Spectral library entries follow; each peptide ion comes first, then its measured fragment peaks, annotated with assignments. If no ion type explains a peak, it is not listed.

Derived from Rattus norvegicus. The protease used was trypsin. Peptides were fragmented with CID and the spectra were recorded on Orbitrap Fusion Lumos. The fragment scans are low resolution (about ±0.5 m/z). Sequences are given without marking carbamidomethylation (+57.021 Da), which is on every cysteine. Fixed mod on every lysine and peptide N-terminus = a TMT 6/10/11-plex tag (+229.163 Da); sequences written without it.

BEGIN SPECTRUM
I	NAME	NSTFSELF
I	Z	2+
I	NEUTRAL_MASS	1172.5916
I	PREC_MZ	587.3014
m/z (Th) | Height % | Annotation
279.1 | 12 | y2
578.3 | 38 | p-18^2+
679.3 | 11 | b4
766.3 | 4 | b5
895.4 | 100 | b6
896.5 | 4 | b6 M+1
1008.5 | 20 | b7
END SPECTRUM
ID confidence: secure, 99%

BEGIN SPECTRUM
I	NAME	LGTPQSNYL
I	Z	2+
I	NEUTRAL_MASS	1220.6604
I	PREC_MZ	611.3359
m/z (Th) | Height % | Annotation
295.2 | 14 | y2
343.3 | 11 | b1
479.1 | 7 | y4-17
496.3 | 9 | y4
501.3 | 36 | b3
602.6 | 100 | p-18^2+
704.3 | 14 | y6-17
721.3 | 23 | y6
726.4 | 21 | b5
813.4 | 8 | b6
927.5 | 38 | b7
END SPECTRUM
ID confidence: secure, 99%

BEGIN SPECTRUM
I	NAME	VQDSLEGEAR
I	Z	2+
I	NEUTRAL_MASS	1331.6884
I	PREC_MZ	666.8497
m/z (Th) | Height % | Annotation
246.1 | 56 | y2
301.3 | 6 | a1
329.3 | 11 | b1
432.2 | 24 | y4
572.3 | 100 | b3
658.0 | 28 | p-18^2+
659.2 | 8 | b4
743.3 | 7 | y7-18
761.4 | 93 | y7
772.4 | 13 | b5
876.5 | 9 | y8
901.5 | 49 | b6
958.5 | 9 | b7
1004.5 | 17 | y9
1059.5 | 8 | a8
1087.6 | 68 | b8
1158.6 | 13 | b9
END SPECTRUM
ID confidence: secure, 99%

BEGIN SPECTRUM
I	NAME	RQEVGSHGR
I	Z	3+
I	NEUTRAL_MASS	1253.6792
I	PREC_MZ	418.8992
m/z (Th) | Height % | Annotation
322.2 | 28 | b3^2+
369.4 | 18 | y3
413.0 | 100 | p-18^3+
512.4 | 9 | b7^2+
513.1 | 24 | y5
540.8 | 22 | b8^2+
612.4 | 12 | y6
END SPECTRUM
ID confidence: probable, 95%

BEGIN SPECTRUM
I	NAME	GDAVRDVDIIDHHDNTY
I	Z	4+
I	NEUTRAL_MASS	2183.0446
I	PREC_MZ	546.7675
m/z (Th) | Height % | Annotation
182.1 | 7 | y1
283.2 | 4 | y2
393.8 | 3 | y6^2+
402.3 | 7 | b2
486.4 | 10 | y12^3+
529.4 | 49 | b8^2+
564.2 | 11 | y9^2+
585.9 | 25 | b9^2+
595.0 | 7 | y15^3+
596.7 | 19 | b14^3+
634.8 | 59 | b15^3+
642.5 | 5 | b10^2+
662.5 | 100 | y11-18^2+ or b16-18^3+
668.5 | 85 | b16^3+
700.0 | 23 | b11^2+
884.3 | 3 | y7-17
901.4 | 3 | y7
END SPECTRUM
ID confidence: secure, 99%